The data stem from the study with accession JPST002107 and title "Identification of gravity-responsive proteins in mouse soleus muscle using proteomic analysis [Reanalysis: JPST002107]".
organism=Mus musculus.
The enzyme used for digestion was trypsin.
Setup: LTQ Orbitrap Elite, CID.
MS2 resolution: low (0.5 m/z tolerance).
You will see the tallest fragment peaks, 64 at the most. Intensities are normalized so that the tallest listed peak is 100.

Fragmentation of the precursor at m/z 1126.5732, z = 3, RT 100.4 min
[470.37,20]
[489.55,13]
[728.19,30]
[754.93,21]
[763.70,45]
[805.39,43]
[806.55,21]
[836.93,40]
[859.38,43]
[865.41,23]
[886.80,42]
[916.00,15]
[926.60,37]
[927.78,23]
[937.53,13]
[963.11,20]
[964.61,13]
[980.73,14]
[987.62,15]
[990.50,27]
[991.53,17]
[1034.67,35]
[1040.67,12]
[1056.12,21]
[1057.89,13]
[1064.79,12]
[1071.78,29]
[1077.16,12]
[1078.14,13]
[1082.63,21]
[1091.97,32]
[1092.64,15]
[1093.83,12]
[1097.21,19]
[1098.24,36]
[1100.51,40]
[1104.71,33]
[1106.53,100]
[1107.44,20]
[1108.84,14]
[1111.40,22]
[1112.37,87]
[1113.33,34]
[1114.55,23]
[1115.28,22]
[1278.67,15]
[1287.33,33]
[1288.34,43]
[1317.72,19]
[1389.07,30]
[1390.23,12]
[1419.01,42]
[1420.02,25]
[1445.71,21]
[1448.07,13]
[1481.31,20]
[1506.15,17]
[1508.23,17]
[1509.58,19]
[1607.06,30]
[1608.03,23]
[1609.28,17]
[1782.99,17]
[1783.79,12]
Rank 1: NFTGRNDANPETHAFVTSPEIVTALAIAGTLK with a sodium ion in place of a proton (+21.982 Da) (unlocalised) (prob. 40%)
Precursor neutral mass: 3376.698 Da
Fragment matches:
mz,ion
763.70,b14^2+
805.39,b7
886.80,b16^2+
1419.01,y14
836.93,b15^2+
926.60,b26^3+ or y18^2+
1104.71,b20^2+
1287.33,y25^2+
1389.07,b26^2+
1607.06,y16
728.19,b13^2+
990.50,b9
1420.02,y14 isotope
1608.03,y16 isotope
806.55,b7 isotope
1445.71,b27^2+
1317.72,b12
1509.58,b29^2+
1506.15,y15
991.53,b9 isotope
1508.23,y29^2+
980.73,b18^2+
489.55,y5
1078.14,b31^3+
1057.89,y11
1040.67,y11-NH3 or b30^3+